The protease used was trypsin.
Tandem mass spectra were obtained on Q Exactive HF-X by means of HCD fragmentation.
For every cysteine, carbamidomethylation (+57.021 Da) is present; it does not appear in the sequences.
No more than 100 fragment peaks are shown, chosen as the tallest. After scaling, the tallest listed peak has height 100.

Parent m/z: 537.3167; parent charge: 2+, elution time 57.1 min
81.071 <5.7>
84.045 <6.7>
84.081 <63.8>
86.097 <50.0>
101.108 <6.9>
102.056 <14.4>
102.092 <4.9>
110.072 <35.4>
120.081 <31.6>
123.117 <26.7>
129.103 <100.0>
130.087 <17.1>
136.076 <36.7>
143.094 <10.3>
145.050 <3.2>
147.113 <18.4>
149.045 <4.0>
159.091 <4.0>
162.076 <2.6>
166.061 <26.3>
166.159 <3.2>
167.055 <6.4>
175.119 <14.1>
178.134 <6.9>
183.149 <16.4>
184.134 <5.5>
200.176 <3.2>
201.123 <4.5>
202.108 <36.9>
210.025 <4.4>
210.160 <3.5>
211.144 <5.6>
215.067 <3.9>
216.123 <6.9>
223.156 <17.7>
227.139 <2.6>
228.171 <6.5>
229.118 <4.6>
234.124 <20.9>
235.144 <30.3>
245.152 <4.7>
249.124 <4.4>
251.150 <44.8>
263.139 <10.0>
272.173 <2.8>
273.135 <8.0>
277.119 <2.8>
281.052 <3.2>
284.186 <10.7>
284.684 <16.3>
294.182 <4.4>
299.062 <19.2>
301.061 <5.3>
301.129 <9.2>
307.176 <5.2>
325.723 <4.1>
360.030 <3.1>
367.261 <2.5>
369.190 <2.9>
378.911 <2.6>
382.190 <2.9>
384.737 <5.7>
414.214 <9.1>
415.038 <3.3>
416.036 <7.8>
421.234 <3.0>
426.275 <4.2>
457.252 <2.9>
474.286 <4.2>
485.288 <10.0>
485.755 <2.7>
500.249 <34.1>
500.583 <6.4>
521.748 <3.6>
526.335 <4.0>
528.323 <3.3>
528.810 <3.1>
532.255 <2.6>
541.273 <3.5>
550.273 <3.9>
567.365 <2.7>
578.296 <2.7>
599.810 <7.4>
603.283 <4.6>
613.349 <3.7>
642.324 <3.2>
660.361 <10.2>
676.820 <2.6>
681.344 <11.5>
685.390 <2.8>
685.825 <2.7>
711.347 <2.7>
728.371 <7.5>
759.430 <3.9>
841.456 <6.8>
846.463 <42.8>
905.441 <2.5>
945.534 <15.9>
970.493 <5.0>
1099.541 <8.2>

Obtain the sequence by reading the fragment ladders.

The precursor appears at m/z 537.3167 with charge 2+; its neutral mass is 1072.619 Da.

y-ion ladder, read starting at the C-terminus, from H2O plus a proton (19.018):
y1 175.119: +156.101 = R
y3 474.286: +299.167 = maybe L/I + W; order not shown
y4 660.361: +186.075 = W
y5 759.430: +99.069 = V
y6 846.463: +87.033 = S
y7 945.534: +99.071 = V
Spacing between the final y ion and MH+: 128.09 = K

Reading, N- to C-terminus: KVSVW[299.167]R (unresolved stretches are given as masses).

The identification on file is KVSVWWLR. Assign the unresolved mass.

299.167 = WL (calculated 299.163)
Calculated mass 1072.618 Da; observed 1072.619 Da.

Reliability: 0.99
Marked peaks: immonium K-NH3 (84.081); immonium L/I (86.097); a1 (101.108); immonium W (159.091); y1 (175.119); a2 (200.176); b2-H2O (210.160); b2-NH3 (211.144); b2 (228.171); y3-NH3 (457.252); y3 (474.286); y4 (660.361); y5 (759.430); y6 (846.463); y7 (945.534)